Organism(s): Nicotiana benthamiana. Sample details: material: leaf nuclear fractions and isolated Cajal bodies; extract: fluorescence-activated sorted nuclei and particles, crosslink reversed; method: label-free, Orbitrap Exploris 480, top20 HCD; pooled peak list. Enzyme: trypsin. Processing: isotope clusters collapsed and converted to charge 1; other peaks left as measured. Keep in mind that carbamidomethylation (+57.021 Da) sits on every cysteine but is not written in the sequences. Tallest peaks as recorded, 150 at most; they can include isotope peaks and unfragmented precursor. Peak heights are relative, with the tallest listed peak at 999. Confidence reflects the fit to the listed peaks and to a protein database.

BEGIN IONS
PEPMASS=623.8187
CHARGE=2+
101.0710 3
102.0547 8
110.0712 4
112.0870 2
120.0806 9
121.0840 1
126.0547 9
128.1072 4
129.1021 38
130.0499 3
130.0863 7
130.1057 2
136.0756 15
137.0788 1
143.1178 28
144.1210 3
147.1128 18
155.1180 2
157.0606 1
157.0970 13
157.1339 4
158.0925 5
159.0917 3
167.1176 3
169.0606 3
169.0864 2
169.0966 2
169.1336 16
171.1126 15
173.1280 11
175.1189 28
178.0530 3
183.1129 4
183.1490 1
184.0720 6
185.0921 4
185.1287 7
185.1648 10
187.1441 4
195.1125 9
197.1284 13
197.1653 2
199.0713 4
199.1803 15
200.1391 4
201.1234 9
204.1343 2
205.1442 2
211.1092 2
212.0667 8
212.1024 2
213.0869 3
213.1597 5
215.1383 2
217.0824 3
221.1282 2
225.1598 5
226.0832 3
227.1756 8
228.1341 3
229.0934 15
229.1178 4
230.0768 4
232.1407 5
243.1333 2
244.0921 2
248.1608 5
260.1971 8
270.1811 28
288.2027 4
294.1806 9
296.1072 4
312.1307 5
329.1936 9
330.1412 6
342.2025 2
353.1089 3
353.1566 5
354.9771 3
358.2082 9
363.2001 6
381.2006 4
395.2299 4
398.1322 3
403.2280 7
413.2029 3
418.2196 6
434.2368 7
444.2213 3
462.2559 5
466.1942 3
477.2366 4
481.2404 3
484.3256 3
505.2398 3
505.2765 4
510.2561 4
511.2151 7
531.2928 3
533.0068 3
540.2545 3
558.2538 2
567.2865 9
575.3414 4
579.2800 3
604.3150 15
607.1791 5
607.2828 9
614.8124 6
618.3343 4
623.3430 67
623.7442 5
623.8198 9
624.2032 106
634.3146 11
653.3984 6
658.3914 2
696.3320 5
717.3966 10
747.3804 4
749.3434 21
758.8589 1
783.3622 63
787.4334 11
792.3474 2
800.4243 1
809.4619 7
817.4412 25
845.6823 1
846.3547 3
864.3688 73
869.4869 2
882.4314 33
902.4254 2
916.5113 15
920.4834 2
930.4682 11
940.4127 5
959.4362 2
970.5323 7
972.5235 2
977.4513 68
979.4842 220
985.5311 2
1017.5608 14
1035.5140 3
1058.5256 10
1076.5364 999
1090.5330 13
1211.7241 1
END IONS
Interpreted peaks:
| m/z | ion |
|---|---|
| 175.12 | y1 +R |
| 363.20 | y3 +ST |
| 434.24 | y4 +A |
| 505.28 | y5 +A |
| 634.31 | y6 +E |
| 749.34 | y7 +D |
| 864.37 | y8 +D |
| 977.45 | y9 +L |
| 1090.53 | y10 +I |
| 157.10 | b2 +GV |
| 270.18 | b3 +I |
| 158.09 | y1-NH3 |
| 846.35 | y8-H2O |
| 959.44 | y9-H2O |
| 129.10 | a2 |
| 614.81 | p-H2O^2+ |
| 623.82 | p^2+ |
| 102.05 | imm E |
| 112.09 | imm R-NH3 |
| 130.11 | a2 isotope |
Shortlist:
#1 GVILDDEAASTR - 99%
PTMs: none
Formula: C51H87N15O21
Calculated monoisotopic mass: 1245.6201 Da
Precursor mass error: +2.2 ppm
Bonds covered: 9 of 11
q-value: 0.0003
Residues whose order the peaks leave open: G1-V2, S10-T11